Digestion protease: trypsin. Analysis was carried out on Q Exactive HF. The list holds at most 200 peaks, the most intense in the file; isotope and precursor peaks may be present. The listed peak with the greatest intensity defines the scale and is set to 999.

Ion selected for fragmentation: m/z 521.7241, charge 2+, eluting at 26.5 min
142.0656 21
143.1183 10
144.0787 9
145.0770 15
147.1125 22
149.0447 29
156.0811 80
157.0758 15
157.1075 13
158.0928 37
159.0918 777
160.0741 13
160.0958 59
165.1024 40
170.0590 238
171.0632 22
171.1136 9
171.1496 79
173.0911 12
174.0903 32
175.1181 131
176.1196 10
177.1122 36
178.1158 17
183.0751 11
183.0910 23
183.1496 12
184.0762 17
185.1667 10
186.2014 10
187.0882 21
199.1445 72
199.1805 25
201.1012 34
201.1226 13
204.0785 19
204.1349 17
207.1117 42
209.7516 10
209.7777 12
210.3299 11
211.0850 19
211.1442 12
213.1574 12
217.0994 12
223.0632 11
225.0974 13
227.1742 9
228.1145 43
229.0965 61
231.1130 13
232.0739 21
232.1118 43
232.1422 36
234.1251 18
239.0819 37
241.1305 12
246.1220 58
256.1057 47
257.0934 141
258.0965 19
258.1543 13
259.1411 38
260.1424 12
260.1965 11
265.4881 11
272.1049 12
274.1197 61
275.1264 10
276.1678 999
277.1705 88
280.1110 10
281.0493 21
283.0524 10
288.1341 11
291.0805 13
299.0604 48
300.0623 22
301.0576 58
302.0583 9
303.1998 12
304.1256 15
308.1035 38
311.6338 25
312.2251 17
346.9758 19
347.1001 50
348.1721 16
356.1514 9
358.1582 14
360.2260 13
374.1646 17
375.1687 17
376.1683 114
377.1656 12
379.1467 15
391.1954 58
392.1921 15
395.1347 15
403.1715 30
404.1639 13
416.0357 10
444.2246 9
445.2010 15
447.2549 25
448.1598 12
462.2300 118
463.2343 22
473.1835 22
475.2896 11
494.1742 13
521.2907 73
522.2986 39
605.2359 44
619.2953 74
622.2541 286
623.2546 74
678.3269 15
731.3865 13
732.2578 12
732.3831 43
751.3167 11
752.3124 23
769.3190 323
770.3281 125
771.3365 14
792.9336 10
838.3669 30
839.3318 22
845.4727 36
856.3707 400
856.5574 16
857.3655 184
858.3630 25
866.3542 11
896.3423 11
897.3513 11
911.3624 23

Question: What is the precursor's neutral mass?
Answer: 1041.434 Da, where the mass equals 2 times (m/z − 1.00728).

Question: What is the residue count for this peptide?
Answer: The peptide is 8 residues long.

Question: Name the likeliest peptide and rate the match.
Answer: WSFC(cam)ADTR - 99%

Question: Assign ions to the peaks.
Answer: y_1-H2O 157.1075, y_1-NH3 158.0928, imm. W 159.0918, imm. W isotope 160.0958, y_1 175.1181, y_1 isotope 176.1196, int. C(cam)A-CO 204.0785, int. C(cam)A 232.0739, a_2 246.1220, b_2-H2O 256.1057, y_2-H2O 258.1543, y_2-NH3 259.1411, y_2-NH3 isotope 260.1424, b_2 274.1197, y_2 276.1678, y_2 isotope 277.1705, int. FC(cam)-CO 280.1110, int. FC(cam) 308.1035, y_5^2+ 311.6338, int. C(cam)AD 347.1001, y_3-NH3 374.1646, y_6-H2O^2+ 376.1683, y_3 391.1954, int. SFC(cam) 395.1347, b_3-H2O 403.1715, y_4-H2O 444.2246, y_4-NH3 445.2010, y_4 462.2300, y_4 isotope 463.2343, y_5-NH3 605.2359, y_5 622.2541, y_5 isotope 623.2546, y_6-H2O 751.3167, y_6-NH3 752.3124, y_6 769.3190, y_6 isotope 770.3281, y_6 2nd isotope 771.3365, y_7-H2O 838.3669, y_7-NH3 839.3318, y_7 856.3707

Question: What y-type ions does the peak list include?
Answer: y1, y2, y3, y4, y5, y6 and y7.